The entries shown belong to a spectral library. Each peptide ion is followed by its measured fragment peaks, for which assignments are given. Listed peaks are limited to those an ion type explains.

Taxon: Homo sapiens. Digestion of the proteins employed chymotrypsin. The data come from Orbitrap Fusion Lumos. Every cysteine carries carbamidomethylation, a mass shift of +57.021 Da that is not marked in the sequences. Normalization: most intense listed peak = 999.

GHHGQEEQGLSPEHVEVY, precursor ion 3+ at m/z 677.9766
101.072 281 Q immonium
102.055 185 E immonium
110.072 534 H immonium
136.076 718 Y immonium
182.081 999 y1
186.087 151 GQ internal
195.087 253 b2
201.123 211 LS internal
281.149 283 y2
314.136 466 b3-H2O
315.126 137 b6-NH3 2+
323.638 203 b6 2+
332.146 214 b3
364.162 206 PEH internal
366.178 145 EHV internal
379.647 140 b7-NH3 2+
388.159 334 b7 2+
443.183 237 b8-H2O 2+
451.195 127 SPEH internal
452.189 495 b8 2+
463.229 196 PEHV internal
465.247 119 HVEV internal
471.696 207 b9-H2O 2+
472.185 235 b9-NH3 2+
480.699 666 b9 2+
517.227 207 b5
537.241 246 b10 2+
592.275 521 PEHVE internal
646.277 258 b6
691.346 315 PEHVEV internal
753.335 169 b14-H2O 2+
762.340 425 b14 2+
775.310 430 b7
811.859 179 b15 2+
872.418 386 y7
876.395 574 b16 2+
903.381 222 b8
959.446 562 y8
960.396 744 b9
1073.476 310 b10
1129.557 285 y10
1160.519 193 b11
Conf.: 99%

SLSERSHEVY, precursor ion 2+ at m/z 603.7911
102.055 33 E immonium
110.072 39 H immonium
136.076 34 Y immonium
173.129 295 a2
182.081 101 y1
183.112 12 b2-H2O
201.124 123 b2
211.108 11 EV-H2O internal
229.119 28 EV internal
267.108 13 HE internal
281.150 88 y2
288.156 12 b3
390.193 29 b7-H2O 2+
399.199 221 b7 2+
454.713 49 b8-H2O 2+
463.721 999 b8 2+
503.734 22 y8 2+
504.246 32 b9-H2O 2+
513.255 376 b9 2+
560.282 15 y9 2+
573.301 30 b5
594.784 51 precursor-H2O 2+
660.336 37 b6
769.400 35 a7
779.378 12 b7-H2O
790.387 18 y6
797.390 190 b7
898.438 22 a8
919.431 14 y7
926.431 204 b8
1006.460 218 y8
1025.508 24 b9
Conf.: 99%

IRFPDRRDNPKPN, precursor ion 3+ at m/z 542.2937
213.087 37 y2-NH3
226.155 39 PK internal
230.114 275 y2
253.167 50 b2-NH3
270.193 22 b2
340.198 24 y3-H2O
358.210 25 y3
384.219 25 b6-H2O 2+
490.258 125 y8-NH3 2+
498.772 236 y8 2+
520.277 53 b8-NH3 2+
528.790 75 b8 2+
536.292 316 precursor-H2O 3+
536.622 999 precursor-NH3 3+
569.304 64 y5
577.299 55 b9-NH3 2+
585.808 23 b9 2+
629.342 261 b5
634.343 46 b10 2+
678.349 30 y11 2+
689.378 82 b11-H2O 2+
689.875 189 b11-NH3 2+
698.383 79 b11 2+
698.888 90 b11 2+ 13C
Conf.: 99%

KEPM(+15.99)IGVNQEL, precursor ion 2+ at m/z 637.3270
101.071 242 Q immonium
102.055 343 E immonium
132.102 427 y1
230.114 114 QE-CO internal
240.135 829 b2-H2O
243.108 467 NQ internal
243.134 999 y2-H2O
245.096 360 PM(+15.99) internal
258.109 266 QE internal
258.144 237 b2
261.144 160 y2
271.141 128 GVN internal
336.673 260 b6 2+
358.179 266 PM(+15.99)I internal
371.190 143 y3-H2O
372.153 196 NQE internal
386.208 133 b7 2+
415.200 136 PM(+15.99)IG internal
443.228 279 b8 2+
486.214 115 y4-NH3
502.234 247 b4
507.261 543 b9 2+
514.273 325 PM(+15.99)IGV internal
551.320 170 b5-CH4SO
571.784 212 b10 2+
615.320 637 b5
628.314 349 precursor-H2O 2+
672.338 338 b6
707.409 192 b7-CH4SO
771.410 924 b7
885.446 635 b8
949.512 175 b9-CH4SO
996.476 254 b9-NH3
1013.513 485 b9
1016.512 162 y9
1125.525 111 b10-NH3
1142.553 172 b10
Conf.: 99%

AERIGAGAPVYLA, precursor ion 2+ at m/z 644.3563
136.076 695 Y immonium
169.134 102 PV-CO internal
197.129 129 PV internal
203.140 279 y2
249.161 215 YL-CO internal
257.126 19 GAGA internal
277.156 183 YL internal
348.196 15 y3-H2O
357.189 25 b3
360.193 118 PVY internal
363.700 60 b8 2+
366.204 49 y3
403.222 32 b9-H2O 2+
412.226 331 b9 2+
452.756 14 b10-H2O 2+
461.761 119 b10 2+
473.278 34 PVYL internal
527.299 13 b5
534.289 13 b11-H2O 2+
543.293 77 b11 2+
562.326 51 y5
598.334 27 b6
655.355 54 b7
698.397 127 a8
709.372 13 b8-NH3
726.392 549 b8
823.446 13 b9
894.519 302 a10
922.513 999 b10
1057.583 270 a11
1085.578 783 b11
Conf.: 99%